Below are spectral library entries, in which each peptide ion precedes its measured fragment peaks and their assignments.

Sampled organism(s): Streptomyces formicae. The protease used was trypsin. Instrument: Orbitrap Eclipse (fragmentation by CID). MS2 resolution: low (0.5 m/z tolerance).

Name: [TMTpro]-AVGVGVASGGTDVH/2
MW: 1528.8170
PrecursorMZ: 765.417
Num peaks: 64
255.13 7 y2
376.23 16 b1
475.38 9 b2
476.26 9
543.92 6
631.39 20 b4
632.35 10 b4 M+1
672.27 9 y7
673.27 8
688.24 15 b5
690.78 7
700.60 6
706.18 6
708.35 6
712.35 14
712.75 8
716.73 8
726.46 9
727.37 13
730.61 25
731.14 18
733.36 6
734.03 10
735.00 6
735.50 6
738.40 8
739.03 6
743.00 16
743.68 10
744.18 12
744.49 8
744.94 8
745.38 11
746.20 16
747.77 33
748.18 24
749.16 7
750.81 6
756.16 8
756.90 84
783.86 19
787.42 10 b6
788.35 8
788.69 11
858.57 23 b7
859.51 25
899.50 8 y10
900.38 10
945.61 6 b8
946.50 11
1055.43 12 y12
1056.55 17
1060.59 10
1068.55 8
1155.60 18
1161.57 7
1275.77 16 b12
1276.69 67
1370.60 10
1372.64 11
1373.74 17
1374.73 30 b13
1375.74 100
1376.71 12
Probability: 99%

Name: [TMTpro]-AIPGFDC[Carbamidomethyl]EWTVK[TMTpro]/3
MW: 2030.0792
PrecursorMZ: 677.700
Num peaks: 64
264.11 2
282.07 8
300.17 4
410.22 2
419.17 2 y4(2+)
450.32 4
451.27 86 y1
451.80 2
452.31 11
489.33 18 b2
490.37 4 b2 M+1
492.24 3
510.28 3
527.87 2
528.34 2
548.39 3
550.33 23 y2
551.42 4 y2 M+1
552.28 4
566.84 2
597.67 3 b8(2+)
606.16 3
617.39 3
628.65 3
629.00 3
632.60 3
633.15 3
634.20 2
646.49 2
646.96 3
651.33 16 y3
651.86 2
652.40 3
659.33 9
659.90 8
662.38 2
665.87 4
668.37 14
668.86 14
690.92 12 b9(2+)
704.50 2
706.30 4
732.36 8 b10-H2O(2+)
732.85 3
740.56 2
741.31 19 b10(2+)
741.83 16
781.37 2
781.92 100 b11-H2O(2+)
782.50 54
790.78 16 b11(2+)
791.46 9
802.84 2
819.43 2
837.50 4 y4
844.51 8
845.49 4
892.26 3
975.30 2
993.39 2
1054.63 27
1055.67 21
1194.51 10 b8
1195.56 3 b8 M+1
Probability: 99%